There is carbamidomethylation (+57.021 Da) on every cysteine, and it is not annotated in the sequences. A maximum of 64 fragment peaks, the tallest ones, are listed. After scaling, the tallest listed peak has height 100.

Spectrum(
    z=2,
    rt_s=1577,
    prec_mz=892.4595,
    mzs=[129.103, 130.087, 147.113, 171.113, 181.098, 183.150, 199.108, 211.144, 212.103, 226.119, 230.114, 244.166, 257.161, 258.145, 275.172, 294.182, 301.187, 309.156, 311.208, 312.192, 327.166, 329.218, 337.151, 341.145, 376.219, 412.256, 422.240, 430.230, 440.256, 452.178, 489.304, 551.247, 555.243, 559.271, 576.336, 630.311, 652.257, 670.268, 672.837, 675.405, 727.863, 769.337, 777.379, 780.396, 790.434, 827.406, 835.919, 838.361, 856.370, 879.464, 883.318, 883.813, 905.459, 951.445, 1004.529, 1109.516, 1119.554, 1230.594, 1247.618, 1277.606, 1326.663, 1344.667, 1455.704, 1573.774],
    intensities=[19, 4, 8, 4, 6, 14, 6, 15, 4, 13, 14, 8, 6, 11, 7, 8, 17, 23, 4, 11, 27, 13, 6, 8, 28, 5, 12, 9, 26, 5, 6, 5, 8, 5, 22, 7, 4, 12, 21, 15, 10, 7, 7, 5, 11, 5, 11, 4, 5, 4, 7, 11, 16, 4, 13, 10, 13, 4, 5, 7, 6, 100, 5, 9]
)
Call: LPTQPQDVDDVSITQK
Match confidence: 0.99
Modifications: none; Chemical formula: C76H126N20O29; Precursor error: +2.5 ppm; Bond coverage: 15 of 15; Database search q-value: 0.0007; Precursor neutral mass: 1782.904 Da; Order not fixed by the main ion series: none
What each peak is: 129.103 y1-H2O; 130.087 y1-NH3; 147.113 y1; 171.113 int PT-CO; 181.098 int PT-H2O; 183.150 a2; 199.108 int PT; 211.144 b2; 212.103 int TQ-H2O; 226.119 int QP; 230.114 int TQ; 257.161 y2-H2O; 258.145 y2-NH3; 275.172 y2; 294.182 b3-H2O; 309.156 int PTQ-H2O; 312.192 b3; 327.166 int PTQ; 341.145 int PQD; 376.219 y3; 412.256 a4; 422.240 b4-H2O; 430.230 int SITQ; 440.256 b4; 489.304 y4; 555.243 int PQDVD; 576.336 y5; 670.268 int PQDVDD; 672.837 y12^2+; 675.405 y6; 727.863 y13-H2O^2+; 780.396 b7; 790.434 y7; 827.406 y15-NH3^2+; 835.919 y15^2+; 879.464 b8; 905.459 y8; 1004.529 y9; 1109.516 b10; 1119.554 y10; 1230.594 y11-NH3; 1247.618 y11; 1277.606 b12-H2O; 1326.663 y12-H2O; 1344.667 y12; 1455.704 y13-NH3; 1573.774 y14

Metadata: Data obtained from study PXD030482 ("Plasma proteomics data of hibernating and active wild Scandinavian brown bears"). Taxon: Ursus arctos arctos. Conditions of this sample: material: blood plasma (EDTA); extract: 50K MWCO filter permeate. Enzyme: trypsin. How were the spectra acquired? On Q Exactive HF, using HCD.